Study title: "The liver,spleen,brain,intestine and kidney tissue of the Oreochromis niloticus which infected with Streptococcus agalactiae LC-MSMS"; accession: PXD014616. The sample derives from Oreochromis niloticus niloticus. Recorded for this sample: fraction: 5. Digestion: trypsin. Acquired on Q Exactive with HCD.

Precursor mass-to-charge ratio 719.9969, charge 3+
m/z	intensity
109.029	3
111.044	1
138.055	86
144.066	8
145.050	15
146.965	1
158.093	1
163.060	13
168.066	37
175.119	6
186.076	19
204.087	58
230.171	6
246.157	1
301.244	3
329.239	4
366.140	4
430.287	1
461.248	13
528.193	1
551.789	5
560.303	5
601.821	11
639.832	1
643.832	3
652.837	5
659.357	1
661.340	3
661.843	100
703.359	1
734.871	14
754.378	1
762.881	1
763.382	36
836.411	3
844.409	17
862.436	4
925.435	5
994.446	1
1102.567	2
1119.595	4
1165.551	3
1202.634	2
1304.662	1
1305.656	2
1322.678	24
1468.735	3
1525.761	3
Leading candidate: (+229.16)-VTN(+1038.38)DTNAR - 0.90
Precursor error: +2.5 ppm
Explained intensity: 85%
Bonds covered: 5 of 7
Measured neutral mass: 2156.969 Da
Identified fragments: 175.119 is y1, 246.157 is y2, 461.248 is y4, 329.239 is b1, 430.287 is b2, 659.357 is b4, 158.093 is y1-NH3, 301.244 is a1, 138.055 is oxonium HexNAc fragment, 144.066 is oxonium HexNAc fragment, 168.066 is oxonium HexNAc-2H2O, 186.076 is oxonium HexNAc-H2O, 204.087 is oxonium HexNAc, 366.140 is oxonium HexHexNAc, 528.193 is oxonium Hex2HexNAc, 560.303 is Y0^2+, 661.843 is Y1^2+, 734.871 is Y1+Fuc^2+, 763.382 is Y2^2+, 836.411 is Y2+Fuc^2+, 844.409 is Y3^2+, 925.435 is Y4^2+, 1119.595 is Y0, 1322.678 is Y1, 1468.735 is Y1+Fuc, 1525.761 is Y2, 230.171 is tag ion